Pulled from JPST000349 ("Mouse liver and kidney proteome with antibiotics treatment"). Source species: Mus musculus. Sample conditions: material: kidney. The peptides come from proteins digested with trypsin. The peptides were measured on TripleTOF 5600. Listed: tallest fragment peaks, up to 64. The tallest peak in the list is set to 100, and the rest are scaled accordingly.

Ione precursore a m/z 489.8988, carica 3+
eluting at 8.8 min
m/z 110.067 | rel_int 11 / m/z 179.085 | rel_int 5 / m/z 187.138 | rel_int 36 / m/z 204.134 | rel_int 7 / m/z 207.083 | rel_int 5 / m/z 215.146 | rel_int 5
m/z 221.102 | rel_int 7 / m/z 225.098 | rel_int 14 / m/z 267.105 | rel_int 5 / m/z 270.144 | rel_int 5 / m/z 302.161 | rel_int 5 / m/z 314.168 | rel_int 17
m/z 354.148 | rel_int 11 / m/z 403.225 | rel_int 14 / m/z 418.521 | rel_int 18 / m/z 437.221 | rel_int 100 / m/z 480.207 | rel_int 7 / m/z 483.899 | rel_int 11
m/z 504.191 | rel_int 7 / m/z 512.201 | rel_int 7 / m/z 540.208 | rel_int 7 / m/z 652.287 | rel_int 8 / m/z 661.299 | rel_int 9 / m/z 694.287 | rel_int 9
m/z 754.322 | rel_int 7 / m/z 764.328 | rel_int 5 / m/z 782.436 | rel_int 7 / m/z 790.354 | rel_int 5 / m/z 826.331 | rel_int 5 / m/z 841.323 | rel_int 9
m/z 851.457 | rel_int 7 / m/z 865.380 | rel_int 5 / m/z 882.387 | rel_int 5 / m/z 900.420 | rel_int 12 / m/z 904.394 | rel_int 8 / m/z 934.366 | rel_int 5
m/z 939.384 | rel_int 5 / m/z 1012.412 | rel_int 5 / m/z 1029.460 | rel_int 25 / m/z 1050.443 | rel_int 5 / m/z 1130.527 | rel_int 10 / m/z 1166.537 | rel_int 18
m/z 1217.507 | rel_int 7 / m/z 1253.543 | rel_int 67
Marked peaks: 204.134 y2, 403.225 y4, 314.168 y6++, 900.420 y9, 1029.460 y10, 1166.537 y11, 1253.543 y12, 418.521 y12+++, 661.299 b13++, 652.287 b13-H2O++, 483.899 prec-H2O+++
Peptide matches: {"TISHESGEHSAQGK": "99%"}
Mods: none; Chemical formula: C59H94N20O24; Calculated monoisotopic mass: 1466.6750 Da; Mass error: -0.3 ppm; Intensity explained: 38%; Bonds covered: 8 of 13; Source protein: Endomucin (Emcn, Q9R0H2); Organism: Mus musculus